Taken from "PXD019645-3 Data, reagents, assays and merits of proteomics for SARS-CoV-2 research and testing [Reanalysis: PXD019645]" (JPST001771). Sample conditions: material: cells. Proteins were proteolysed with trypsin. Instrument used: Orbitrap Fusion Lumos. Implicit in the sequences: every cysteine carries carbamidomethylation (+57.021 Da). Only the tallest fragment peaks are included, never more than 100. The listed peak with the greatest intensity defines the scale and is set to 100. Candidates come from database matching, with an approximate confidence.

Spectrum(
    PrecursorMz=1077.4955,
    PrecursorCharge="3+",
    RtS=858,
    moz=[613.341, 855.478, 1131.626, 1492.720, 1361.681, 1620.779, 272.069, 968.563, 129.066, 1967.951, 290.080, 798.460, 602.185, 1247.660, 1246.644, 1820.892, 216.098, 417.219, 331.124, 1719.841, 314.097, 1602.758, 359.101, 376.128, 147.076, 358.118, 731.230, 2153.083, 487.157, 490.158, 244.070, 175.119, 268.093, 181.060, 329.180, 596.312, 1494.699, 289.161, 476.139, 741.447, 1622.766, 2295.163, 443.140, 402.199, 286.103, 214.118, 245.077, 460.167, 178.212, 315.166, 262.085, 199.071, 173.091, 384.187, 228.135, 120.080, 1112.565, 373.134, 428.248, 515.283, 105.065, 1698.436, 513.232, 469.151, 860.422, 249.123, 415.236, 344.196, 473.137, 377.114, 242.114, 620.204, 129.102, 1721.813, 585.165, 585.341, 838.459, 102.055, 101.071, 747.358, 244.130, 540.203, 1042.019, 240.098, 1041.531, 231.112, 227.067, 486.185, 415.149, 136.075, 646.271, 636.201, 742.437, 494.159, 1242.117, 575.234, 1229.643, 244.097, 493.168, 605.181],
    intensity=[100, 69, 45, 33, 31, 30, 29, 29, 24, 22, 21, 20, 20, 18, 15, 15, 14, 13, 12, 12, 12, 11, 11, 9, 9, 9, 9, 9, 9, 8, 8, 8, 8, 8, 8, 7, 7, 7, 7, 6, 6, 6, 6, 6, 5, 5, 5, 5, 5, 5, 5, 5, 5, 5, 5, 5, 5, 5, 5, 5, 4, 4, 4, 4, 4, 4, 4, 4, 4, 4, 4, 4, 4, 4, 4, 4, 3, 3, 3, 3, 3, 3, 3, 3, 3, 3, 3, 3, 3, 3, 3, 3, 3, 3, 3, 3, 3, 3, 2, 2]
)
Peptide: ECSQDESTAAAIFTVQMDDYLGGKPVQNR (99%)
PTMs: only the fixed ones
Theoretical neutral mass: 3229.4656 Da
Mass error: -0.3 ppm
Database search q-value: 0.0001
Neutral mass: 3229.465 Da
Stretches of unproven order: E1-C2, Q4-D5, E6-I12, G23-K24, P25-V26
Assignments: y_1 at 175.119 | y_2 at 289.161 | y_3 at 417.219 | y_5 at 613.341 | y_7 at 798.460 | y_8 at 855.478 | y_8^2 at 428.248 | y_9 at 968.563 | y_10 at 1131.626 | y_11 at 1246.644 | y_12 at 1361.681 | y_13 at 1492.720 | y_14 at 1620.779 | y_15 at 1719.841 | y_15^2 at 860.422 | y_16 at 1820.892 | y_17 at 1967.951 | b_2 at 290.080 | b_3 at 377.114 | b_5 at 620.204 | y_5-17 at 596.312 | y_8-17 at 838.459 | y_11-17 at 1229.643 | y_14-18 at 1602.758 | b_2-18 at 272.069 | b_3-18 at 359.101 | b_4-18 at 487.157 | b_5-18 at 602.185 | b_6-18 at 731.230 | a_1 at 102.055 | a_2 at 262.085 | int. TA at 173.091 | int. AAA at 214.118 | int. SQ at 216.098 | int. DE-18 at 227.067 | int. VQ at 228.135 | int. FT-18 at 231.112 | int. TAA at 244.130 | int. DE at 245.077 | int. FT at 249.123 | int. TAAA at 315.166 | int. TVQ at 329.180 | int. SQD at 331.124 | int. CSQ-18 at 358.118 | int. QDE at 373.134 | int. CSQ at 376.128 | int. SQDE at 460.167 | int. QMDD at 490.158 | immonium Q at 101.071 | immonium F at 120.080 | immonium Y at 136.075